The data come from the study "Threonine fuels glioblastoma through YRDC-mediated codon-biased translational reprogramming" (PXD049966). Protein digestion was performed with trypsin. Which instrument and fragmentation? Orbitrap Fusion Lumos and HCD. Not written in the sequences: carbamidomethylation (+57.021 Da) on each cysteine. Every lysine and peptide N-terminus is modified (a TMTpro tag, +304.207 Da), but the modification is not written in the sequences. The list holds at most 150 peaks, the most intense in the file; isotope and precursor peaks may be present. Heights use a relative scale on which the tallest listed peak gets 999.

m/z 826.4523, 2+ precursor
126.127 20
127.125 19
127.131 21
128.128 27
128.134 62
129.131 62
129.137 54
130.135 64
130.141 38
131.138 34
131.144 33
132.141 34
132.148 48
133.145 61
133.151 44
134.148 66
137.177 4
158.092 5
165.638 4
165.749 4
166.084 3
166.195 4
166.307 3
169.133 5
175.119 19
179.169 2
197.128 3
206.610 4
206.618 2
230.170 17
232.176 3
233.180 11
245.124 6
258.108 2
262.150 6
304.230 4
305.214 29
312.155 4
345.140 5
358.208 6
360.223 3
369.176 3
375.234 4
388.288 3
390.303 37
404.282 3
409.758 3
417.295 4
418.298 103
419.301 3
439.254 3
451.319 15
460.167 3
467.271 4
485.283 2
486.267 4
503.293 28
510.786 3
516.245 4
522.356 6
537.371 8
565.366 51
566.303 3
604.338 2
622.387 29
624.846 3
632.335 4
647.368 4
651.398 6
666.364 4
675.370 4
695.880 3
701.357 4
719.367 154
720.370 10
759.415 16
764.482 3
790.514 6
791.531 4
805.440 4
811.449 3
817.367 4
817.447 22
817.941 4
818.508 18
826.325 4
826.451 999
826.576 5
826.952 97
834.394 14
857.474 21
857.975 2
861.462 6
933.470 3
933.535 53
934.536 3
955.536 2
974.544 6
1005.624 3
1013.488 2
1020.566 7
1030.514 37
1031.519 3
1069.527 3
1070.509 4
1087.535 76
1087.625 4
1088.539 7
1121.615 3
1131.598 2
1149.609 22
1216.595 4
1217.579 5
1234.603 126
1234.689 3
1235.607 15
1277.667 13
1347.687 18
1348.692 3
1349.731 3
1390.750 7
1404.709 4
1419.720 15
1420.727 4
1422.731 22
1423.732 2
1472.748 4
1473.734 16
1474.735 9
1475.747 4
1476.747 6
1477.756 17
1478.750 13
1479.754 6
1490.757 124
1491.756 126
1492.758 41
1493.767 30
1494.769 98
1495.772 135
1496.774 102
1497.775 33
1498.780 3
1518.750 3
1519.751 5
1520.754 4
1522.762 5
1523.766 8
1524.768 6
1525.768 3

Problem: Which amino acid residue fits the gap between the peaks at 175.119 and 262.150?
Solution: The spacing of 87.031 matches serine (S), whose residue mass is 87.032.

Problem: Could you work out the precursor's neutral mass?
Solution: Applying (m/z − 1.00728) × 2 yields 1650.890 Da.

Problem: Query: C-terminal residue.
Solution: Arginine, R.

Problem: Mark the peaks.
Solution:
  126.127 reporter ion
  127.125 reporter ion
  127.131 reporter ion
  128.128 reporter ion
  128.134 reporter ion
  129.131 reporter ion
  129.137 reporter ion
  130.135 reporter ion
  130.141 reporter ion
  131.138 reporter ion
  131.144 reporter ion
  132.141 reporter ion
  132.148 reporter ion
  133.145 reporter ion
  133.151 reporter ion
  134.148 reporter ion
  158.092 y1-NH3
  169.133 int PV-CO
  175.119 y1
  197.128 int PV
  245.124 y2-NH3
  258.108 int EQ
  262.150 y2
  305.214 intact tag
  312.155 int PVD
  345.140 int SEQ
  358.208 y3-NH3
  369.176 int GPVD
  375.234 y3
  390.303 a1
  418.298 b1
  419.301 b1 isotope
  460.167 int DSEQ
  485.283 y4-H2O
  486.267 y4-NH3
  503.293 y4
  537.371 a2
  565.366 b2
  622.387 b3
  632.335 y5
  701.357 y6-H2O
  719.367 y6
  720.370 y6 isotope
  790.514 a5
  817.367 y7-NH3
  817.447 precursor-H2O 2+
  817.941 precursor-H2O 2+ isotope
  818.508 b5
  826.451 precursor 2+
  826.952 precursor 2+ isotope
  834.394 y7
  933.470 y8
  933.535 b6
  934.536 b6 isotope
  1013.488 y9-NH3
  1020.566 b7
  1030.514 y9
  1031.519 y9 isotope
  1069.527 y10-H2O
  1070.509 y10-NH3
  1087.535 y10
  1088.539 y10 isotope
  1121.615 a8
  1131.598 b8-H2O
  1149.609 b8
  1216.595 y11-H2O
  1217.579 y11-NH3
  1234.603 y11
  1235.607 y11 isotope
  1277.667 b9
  1390.750 b10

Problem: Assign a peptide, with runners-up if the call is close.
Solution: LFGPVDSEQLSR
Probability: 99%

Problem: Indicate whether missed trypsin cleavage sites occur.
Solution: No.

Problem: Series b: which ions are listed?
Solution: b1, b2, b3, b5, b6, b7, b8, b9 and b10.

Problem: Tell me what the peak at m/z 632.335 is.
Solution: Identity of m/z 632.335: y5 - the last 5 residues (EQLSR), charge 1+.

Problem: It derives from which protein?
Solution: Cyclin-dependent kinase inhibitor 1 (CDKN1A, P38936), residues 21 to 32.